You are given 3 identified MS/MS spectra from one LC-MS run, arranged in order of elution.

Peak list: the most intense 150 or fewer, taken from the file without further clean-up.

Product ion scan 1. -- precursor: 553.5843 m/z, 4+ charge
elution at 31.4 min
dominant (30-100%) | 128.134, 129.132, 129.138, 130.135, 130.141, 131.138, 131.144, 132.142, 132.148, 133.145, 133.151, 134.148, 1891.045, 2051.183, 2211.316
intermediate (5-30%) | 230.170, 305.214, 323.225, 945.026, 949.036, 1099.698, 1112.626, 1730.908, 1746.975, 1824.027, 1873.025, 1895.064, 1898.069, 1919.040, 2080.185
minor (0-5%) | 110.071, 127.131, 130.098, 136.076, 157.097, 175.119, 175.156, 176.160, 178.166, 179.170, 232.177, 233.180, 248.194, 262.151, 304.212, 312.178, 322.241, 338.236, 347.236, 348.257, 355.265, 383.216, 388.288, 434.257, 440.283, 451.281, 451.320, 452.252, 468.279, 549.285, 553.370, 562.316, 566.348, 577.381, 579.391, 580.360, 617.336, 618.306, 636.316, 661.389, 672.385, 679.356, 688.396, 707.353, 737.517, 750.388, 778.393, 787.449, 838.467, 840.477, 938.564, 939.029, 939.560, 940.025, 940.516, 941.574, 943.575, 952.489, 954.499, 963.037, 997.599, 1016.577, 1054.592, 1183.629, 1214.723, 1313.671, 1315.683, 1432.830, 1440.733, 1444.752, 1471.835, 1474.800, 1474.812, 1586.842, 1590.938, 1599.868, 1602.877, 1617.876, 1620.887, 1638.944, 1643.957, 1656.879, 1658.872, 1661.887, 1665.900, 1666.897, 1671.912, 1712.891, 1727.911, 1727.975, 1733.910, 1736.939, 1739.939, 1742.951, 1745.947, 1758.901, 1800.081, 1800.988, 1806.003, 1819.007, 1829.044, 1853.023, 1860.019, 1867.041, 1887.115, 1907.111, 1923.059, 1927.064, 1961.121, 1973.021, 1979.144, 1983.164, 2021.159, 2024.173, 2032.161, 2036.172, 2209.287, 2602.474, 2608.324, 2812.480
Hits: {"[TMTpro]-K[TMTpro]MEDSK[TMTpro]EK[TMTpro]": 0.90}
Elemental formula: C72[13C]28H171N15[15N]8O28S
Error: -0.3 ppm
Bond coverage: 6 of 7
Species: Rattus norvegicus
Peak identities: y1 +K[TMTpro] (451.32); y2 +E (580.36); y4 +SK[TMTpro] (1099.70); y5 +D (1214.72); y6(2+) +E (672.39); y7 +M (1474.81); b1 +[TMTpro]-K[TMTpro] (737.52); b3 +ME (997.60); b4 +D (1112.63); p (2211.32); cleaved tag (305.21); reporter ion (127.13); reporter ion (128.13); reporter ion (129.13); reporter ion (129.14); reporter ion (130.14); reporter ion (130.14); reporter ion (131.14); reporter ion (131.14); reporter ion (132.14); reporter ion (132.15); reporter ion (133.15); reporter ion (133.15); reporter ion (134.15)

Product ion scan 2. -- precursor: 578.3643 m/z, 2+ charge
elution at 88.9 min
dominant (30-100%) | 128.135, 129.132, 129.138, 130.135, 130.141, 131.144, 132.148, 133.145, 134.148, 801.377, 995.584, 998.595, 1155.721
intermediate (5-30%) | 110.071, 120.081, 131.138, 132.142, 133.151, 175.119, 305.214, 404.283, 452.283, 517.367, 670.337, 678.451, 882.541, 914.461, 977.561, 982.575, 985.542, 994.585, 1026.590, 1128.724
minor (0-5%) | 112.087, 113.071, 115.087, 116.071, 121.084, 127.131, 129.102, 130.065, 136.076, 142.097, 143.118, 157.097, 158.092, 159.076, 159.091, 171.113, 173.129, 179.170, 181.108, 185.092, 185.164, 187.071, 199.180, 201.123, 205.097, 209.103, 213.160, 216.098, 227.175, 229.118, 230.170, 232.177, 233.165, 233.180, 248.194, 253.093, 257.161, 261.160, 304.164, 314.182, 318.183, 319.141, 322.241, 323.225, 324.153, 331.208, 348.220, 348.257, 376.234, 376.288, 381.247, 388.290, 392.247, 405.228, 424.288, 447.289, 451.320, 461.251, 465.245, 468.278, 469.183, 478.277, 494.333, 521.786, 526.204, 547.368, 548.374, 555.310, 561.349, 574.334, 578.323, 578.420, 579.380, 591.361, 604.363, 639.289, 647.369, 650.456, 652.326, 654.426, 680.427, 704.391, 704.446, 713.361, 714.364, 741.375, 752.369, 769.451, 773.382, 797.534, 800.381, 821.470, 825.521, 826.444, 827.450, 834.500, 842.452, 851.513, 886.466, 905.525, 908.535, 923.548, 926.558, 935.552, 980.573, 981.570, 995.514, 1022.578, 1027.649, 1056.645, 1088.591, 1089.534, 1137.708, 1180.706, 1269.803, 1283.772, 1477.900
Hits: {"[TMTpro]-FLLFGVR": 0.90}
Elemental formula: C51[13C]7H91N11[15N]2O11
Error: +0.3 ppm
Bond coverage: 6 of 6
Peak identities: y1 +R (175.12); y3 +GV (331.21); y4 +F (478.28); y5 +L (591.36); y6 +L (704.45); b1 +[TMTpro]-F (452.28); b3 +LL (678.45); b4 +F (825.52); b5 +G (882.54); y1-NH3 (158.09); y2-NH3 (257.16); y3-NH3 (314.18); y4-NH3 (461.25); y5-NH3 (574.33); a1 (424.29); a3 (650.46); p (1155.72); imm R-NH3 (112.09); imm F (120.08); cleaved tag (305.21); reporter ion (127.13); reporter ion (128.14); reporter ion (129.13); reporter ion (129.14); reporter ion (130.14); reporter ion (130.14); reporter ion (131.14); reporter ion (131.14); reporter ion (132.14); reporter ion (132.15); reporter ion (133.15); reporter ion (133.15); reporter ion (134.15); imm F M+1 (121.08)

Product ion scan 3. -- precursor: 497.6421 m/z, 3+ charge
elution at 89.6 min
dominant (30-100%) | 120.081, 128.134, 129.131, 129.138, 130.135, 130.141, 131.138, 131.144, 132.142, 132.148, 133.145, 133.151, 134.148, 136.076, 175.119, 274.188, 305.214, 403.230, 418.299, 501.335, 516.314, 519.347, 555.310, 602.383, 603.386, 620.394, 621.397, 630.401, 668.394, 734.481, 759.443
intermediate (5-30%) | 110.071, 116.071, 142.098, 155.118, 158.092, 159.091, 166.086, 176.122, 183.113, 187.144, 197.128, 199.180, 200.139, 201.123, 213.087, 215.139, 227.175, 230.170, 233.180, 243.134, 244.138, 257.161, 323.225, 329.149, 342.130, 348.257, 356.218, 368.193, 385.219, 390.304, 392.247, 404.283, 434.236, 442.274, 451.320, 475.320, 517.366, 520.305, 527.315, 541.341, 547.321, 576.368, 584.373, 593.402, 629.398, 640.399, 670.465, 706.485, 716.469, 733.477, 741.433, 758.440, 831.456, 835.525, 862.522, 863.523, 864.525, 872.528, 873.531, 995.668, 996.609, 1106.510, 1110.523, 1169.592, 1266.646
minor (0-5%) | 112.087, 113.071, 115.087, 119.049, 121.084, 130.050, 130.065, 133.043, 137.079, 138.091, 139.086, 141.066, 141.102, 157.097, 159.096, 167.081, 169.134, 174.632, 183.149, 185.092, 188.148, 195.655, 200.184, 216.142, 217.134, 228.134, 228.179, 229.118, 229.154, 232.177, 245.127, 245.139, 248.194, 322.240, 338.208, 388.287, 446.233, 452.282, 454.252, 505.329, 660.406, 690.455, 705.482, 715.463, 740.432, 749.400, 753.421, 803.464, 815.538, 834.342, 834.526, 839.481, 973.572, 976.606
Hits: {"[TMTpro]-LTTLELLEVR": 0.99}
Elemental formula: C61[13C]7H120N14[15N]2O20
Error: +0.3 ppm
Bond coverage: 9 of 9
Species: Rattus norvegicus
Peak identities: y1 +R (175.12); y2 +V (274.19); y3 +E (403.23); y4 +L (516.31); y5 +L (629.40); y6 +E (758.44); b1 +[TMTpro]-L (418.30); b2 +T (519.35); b3 +T (620.39); b4 +L (733.48); b5 +E (862.52); y1-NH3 (158.09); y2-NH3 (257.16); y3-H2O (385.22); y6-H2O (740.43); b2-H2O (501.34); b3-H2O (602.38); b4-H2O (715.46); a1 (390.30); a4 (705.48); a5 (834.53); LEL-H2O internal (338.21); LEL internal (356.22); imm R-NH3 (112.09); cleaved tag (305.21); reporter ion (128.13); reporter ion (129.13); reporter ion (129.14); reporter ion (130.14); reporter ion (130.14); reporter ion (131.14); reporter ion (131.14); reporter ion (132.14); reporter ion (132.15); reporter ion (133.15); reporter ion (133.15); reporter ion (134.15); y1-NH3 M+1 (159.10); y1 M+1 (176.12)

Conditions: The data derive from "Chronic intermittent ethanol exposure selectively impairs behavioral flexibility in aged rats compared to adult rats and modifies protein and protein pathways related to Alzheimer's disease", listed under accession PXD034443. Species of origin: Rattus norvegicus. Sample conditions: material: hippocampus; time: aged (70 weeks old at start); tmt mix: ethanol gavage and water gavage rats; fraction: 9. Protein cleavage by trypsin. The data come from Q Exactive HF.